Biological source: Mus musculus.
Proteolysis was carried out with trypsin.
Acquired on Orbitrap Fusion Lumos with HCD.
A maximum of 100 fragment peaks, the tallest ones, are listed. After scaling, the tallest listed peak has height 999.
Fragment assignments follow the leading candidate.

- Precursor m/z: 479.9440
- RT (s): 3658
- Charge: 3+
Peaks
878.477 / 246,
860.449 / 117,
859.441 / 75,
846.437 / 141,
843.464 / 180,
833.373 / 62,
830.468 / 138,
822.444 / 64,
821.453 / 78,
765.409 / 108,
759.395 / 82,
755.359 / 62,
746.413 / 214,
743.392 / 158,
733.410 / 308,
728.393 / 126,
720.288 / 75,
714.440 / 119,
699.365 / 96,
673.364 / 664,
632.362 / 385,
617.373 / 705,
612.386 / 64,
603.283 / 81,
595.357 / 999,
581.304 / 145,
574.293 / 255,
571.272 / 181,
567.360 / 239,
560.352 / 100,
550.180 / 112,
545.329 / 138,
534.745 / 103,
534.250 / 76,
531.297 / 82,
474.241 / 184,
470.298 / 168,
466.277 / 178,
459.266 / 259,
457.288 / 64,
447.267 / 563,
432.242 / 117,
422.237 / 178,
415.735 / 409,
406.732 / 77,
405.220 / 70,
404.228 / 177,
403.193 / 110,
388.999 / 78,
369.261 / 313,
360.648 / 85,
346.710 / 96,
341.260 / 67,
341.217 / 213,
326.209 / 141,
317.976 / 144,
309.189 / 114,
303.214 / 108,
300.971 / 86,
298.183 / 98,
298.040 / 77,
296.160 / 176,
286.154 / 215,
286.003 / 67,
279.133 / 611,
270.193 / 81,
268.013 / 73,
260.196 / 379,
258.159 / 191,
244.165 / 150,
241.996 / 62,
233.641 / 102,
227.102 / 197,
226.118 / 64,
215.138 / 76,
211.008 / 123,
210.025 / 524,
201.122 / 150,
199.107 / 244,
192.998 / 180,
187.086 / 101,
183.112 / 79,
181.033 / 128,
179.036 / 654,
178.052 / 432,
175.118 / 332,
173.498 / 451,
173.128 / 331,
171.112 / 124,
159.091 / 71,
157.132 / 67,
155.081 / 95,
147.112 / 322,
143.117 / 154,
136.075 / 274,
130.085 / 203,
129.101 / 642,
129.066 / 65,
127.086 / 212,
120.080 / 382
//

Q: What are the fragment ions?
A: 175.118 y1, 303.214 y2, 447.267 y4, 560.352 y5, 617.373 y6, 309.189 y6++, 746.413 y7, 843.464 y8, 422.237 y8++, 270.193 b2, 369.261 b3, 595.357 b5, 298.183 b5++, 346.710 b6++, 821.453 b7, 878.477 b8, 632.362 b12++, 728.393 y7-H2O, 127.086 b2-NH3++, 860.449 b8-H2O, 341.260 a3, 567.360 a5

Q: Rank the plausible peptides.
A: LRVPEPEGLGSKR - 99%

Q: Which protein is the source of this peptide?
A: Isoform PLEC-1A of Plectin (Plec, Q9QXS1-3), residues 6 to 18.

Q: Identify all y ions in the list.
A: y1, y2, y4, y5, y6, y7 and y8.

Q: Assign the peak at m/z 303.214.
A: Peak at m/z 303.214, assigned y2: the last 2 residues (KR), charge 1+.

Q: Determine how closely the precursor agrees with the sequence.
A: The calculated m/z equals 479.9439; accordingly, the error equals +0.1 ppm.